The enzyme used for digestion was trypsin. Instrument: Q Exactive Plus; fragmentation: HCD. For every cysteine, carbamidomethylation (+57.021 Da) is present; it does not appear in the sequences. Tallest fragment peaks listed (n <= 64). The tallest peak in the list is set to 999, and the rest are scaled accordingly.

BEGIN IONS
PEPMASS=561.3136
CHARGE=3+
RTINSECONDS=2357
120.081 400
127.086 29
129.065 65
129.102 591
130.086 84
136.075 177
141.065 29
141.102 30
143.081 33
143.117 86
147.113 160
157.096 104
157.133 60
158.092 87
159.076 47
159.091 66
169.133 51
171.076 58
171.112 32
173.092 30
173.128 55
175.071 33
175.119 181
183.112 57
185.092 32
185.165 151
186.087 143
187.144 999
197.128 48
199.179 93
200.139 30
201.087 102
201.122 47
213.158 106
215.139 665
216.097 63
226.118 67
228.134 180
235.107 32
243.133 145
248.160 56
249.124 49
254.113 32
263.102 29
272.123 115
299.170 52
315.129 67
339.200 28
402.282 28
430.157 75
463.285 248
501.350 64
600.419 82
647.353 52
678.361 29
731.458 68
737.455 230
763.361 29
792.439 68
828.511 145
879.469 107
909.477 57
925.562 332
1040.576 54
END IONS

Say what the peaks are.
y(1)-H2O 129.10
y(1)-NH3 130.09
y(1) 147.11
a(2) 187.14
b(2)-H2O 197.13
b(2) 215.14
internal-INA 299.17
internal-NAE 315.13
y(3) 402.28
internal-NAED 430.16
y(8)++ 463.29
y(4) 501.35
y(5) 600.42
y(6) 731.46
y(7) 828.51
y(8) 925.56

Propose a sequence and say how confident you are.
TLINAEDPPMVVVRK (near certain)

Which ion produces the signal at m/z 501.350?
You are looking at y(4) at m/z 501.350, which corresponds to the last 4 residues (VVRK), charge 1+.

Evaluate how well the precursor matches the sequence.
-2.6 ppm, based on a calculated m/z of 561.3150.